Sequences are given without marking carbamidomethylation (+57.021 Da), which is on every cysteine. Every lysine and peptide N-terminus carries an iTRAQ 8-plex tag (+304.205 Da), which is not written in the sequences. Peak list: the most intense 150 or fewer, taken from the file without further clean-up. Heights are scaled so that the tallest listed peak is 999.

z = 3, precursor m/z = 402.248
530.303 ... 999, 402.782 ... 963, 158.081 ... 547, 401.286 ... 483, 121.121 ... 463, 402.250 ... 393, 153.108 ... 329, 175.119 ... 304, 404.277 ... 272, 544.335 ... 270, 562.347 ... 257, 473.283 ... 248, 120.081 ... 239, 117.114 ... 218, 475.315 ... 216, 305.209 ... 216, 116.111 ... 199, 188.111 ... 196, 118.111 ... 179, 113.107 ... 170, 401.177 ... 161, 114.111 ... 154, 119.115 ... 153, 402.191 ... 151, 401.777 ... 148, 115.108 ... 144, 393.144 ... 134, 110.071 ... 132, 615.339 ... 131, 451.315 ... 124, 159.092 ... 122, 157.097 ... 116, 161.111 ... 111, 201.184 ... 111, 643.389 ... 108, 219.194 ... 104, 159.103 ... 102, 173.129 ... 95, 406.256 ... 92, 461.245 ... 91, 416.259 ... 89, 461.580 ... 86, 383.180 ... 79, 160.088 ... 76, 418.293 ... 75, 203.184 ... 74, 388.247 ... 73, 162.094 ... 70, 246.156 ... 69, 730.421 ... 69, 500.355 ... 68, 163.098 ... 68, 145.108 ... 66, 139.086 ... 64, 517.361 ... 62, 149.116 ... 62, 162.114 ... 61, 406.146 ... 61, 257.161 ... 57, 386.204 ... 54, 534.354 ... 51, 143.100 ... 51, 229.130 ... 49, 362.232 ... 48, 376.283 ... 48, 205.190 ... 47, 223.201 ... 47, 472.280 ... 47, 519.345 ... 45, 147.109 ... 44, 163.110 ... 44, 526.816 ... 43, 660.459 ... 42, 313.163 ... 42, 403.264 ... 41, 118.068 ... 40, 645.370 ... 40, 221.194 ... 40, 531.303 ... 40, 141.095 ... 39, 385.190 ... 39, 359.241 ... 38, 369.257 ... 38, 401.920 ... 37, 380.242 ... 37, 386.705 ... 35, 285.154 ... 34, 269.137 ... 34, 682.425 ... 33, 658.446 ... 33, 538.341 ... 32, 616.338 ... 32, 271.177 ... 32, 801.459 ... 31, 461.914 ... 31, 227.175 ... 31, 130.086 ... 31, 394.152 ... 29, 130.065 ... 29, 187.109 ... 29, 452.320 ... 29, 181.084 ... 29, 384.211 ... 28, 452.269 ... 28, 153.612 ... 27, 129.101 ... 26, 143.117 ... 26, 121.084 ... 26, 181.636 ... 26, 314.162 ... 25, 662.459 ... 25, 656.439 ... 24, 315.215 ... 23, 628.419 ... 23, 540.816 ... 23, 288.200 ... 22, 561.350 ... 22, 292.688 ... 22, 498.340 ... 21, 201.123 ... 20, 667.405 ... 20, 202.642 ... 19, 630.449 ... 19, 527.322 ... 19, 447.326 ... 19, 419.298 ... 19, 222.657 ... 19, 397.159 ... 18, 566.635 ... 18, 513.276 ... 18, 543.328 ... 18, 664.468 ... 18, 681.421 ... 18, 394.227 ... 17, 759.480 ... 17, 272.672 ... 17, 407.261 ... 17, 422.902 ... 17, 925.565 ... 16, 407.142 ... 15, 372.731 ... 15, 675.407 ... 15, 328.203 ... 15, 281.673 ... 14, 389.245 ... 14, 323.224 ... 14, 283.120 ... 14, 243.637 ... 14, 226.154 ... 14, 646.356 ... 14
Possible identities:
1. VASLGGGIAR (0.99)
Formula: C45[13C]7H93N16[15N]O15
Share of listed intensity explained: 39%
Backbone bonds with an ion: 9 of 9
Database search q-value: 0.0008
Protein's organism: Phaeodactylum tricornutum
Measured neutral mass: 1203.722 Da
Residues whose order the peaks leave open: none
Assignments: 113.107: tag reporter | 114.111: tag reporter | 115.108: tag reporter | 116.111: tag reporter | 117.114: tag reporter | 118.111: tag reporter | 119.115: tag reporter | 121.121: tag reporter | 175.119: y1 | 229.130: y2-NH3 | 246.156: y2 | 285.154: internal LGGG | 359.241: y3 | 376.283: a1 | 402.250: precursor+++ | 404.277: b1 | 416.259: y4 | 447.326: a2 | 473.283: y5 | 475.315: b2 | 513.276: y6-NH3 | 530.303: y6 | 531.303: y6 isotope | 534.354: a3 | 544.335: b3-H2O | 562.347: b3 | 643.389: y7 | 730.421: y8 | 801.459: y9

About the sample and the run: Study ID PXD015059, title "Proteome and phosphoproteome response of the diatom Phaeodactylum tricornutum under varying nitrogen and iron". This sample is of Phaeodactylum tricornutum origin. Sample conditions: material: cells. The digesting enzyme was trypsin. MS used: LTQ Orbitrap Velos.